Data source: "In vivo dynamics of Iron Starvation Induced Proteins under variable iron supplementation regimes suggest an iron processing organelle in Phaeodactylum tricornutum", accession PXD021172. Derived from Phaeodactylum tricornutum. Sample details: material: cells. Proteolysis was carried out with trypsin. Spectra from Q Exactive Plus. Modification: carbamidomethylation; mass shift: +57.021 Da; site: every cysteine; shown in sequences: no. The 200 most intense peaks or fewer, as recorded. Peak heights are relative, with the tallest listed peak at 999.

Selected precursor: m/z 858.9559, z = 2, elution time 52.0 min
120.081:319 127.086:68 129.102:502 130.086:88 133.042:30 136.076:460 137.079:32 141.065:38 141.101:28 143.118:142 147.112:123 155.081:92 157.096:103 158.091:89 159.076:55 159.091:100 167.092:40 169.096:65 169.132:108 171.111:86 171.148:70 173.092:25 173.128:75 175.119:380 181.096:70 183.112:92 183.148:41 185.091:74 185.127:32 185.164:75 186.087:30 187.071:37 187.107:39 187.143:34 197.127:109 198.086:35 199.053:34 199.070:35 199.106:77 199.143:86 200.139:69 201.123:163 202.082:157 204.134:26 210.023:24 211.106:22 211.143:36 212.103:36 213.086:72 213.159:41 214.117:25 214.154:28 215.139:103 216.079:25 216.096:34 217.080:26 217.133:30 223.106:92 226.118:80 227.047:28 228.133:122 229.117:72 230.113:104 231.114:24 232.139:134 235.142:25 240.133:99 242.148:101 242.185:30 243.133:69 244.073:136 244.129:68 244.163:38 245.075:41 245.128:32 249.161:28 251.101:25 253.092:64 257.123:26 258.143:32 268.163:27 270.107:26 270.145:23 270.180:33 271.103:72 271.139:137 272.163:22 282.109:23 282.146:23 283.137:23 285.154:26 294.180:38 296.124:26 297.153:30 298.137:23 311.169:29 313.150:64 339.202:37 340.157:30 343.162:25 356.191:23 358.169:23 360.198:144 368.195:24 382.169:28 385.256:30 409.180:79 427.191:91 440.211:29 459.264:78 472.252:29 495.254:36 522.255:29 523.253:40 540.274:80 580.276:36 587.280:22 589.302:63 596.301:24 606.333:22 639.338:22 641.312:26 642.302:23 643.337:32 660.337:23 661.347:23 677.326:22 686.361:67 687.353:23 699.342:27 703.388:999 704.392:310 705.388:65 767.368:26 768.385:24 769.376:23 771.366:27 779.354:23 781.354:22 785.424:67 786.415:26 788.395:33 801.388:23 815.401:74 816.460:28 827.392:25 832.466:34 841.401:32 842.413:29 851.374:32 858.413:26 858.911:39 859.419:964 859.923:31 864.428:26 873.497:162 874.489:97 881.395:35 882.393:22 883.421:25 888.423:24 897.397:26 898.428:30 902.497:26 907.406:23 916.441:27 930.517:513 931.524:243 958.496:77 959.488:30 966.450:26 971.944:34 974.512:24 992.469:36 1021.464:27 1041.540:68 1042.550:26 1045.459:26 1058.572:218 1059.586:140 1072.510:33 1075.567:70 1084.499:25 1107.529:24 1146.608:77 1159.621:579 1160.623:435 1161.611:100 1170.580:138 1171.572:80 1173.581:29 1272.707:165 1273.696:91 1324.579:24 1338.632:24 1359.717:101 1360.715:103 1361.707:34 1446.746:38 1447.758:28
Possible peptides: {"GVNSSITQGGIPFVQGR": "99%"}
Formula: C74H121N23O24
Monoisotopic mass: 1715.8955 Da
Precursor error: +1.0 ppm
Share of listed intensity explained: 52%
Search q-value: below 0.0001
Species: Phaeodactylum tricornutum
Measured neutral mass: 1715.897 Da
Residues the ladder does not order: G1-V2
Fragment annotation: 175.119 y1, 232.139 y2, 360.198 y3, 459.264 y4, 606.333 y5, 703.388 y6, 816.460 y7, 873.497 y8, 930.517 y9, 1058.572 y10, 1159.621 y11, 1272.707 y12, 1359.717 y13, 1446.746 y14, 157.096 b2, 271.139 b3, 358.169 b4, 158.091 y1-17, 589.302 y5-17, 686.361 y6-17, 1041.540 y10-17, 340.157 b4-18, 427.191 b5-18, 540.274 b6-18, 641.312 b7-18, 642.302 b7-17, 769.376 b8-18, 827.392 b9-17, 883.421 b10-18, 129.102 a2, 143.118 internal GI-28, 171.111 internal GI, 173.128 internal SI-28, 183.112 internal SI-18, 183.148 internal IP-28, 186.087 internal QG, 187.143 internal IT-28, 197.127 internal IT-18, 200.139 internal VQ-28, 201.123 internal SI, 202.082 internal NS, 211.143 internal IP, 212.103 internal TQ-18, 214.117 internal VN, 215.139 internal IT, 217.133 internal PF-28, 228.133 internal VQ, 230.113 internal TQ, 245.128 internal PF, 268.163 internal GIP, 285.154 internal VQG, 356.191 internal QGGI, 472.252 internal PFVQ, 120.081 imm(F), 231.114 internal TQ isotope, 704.392 y6 isotope, 931.524 y9 isotope, 1042.550 y10-17 isotope, 1160.623 y11 isotope, 1360.715 y13 isotope, 1361.707 y13 2nd isotope, 1447.758 y14 isotope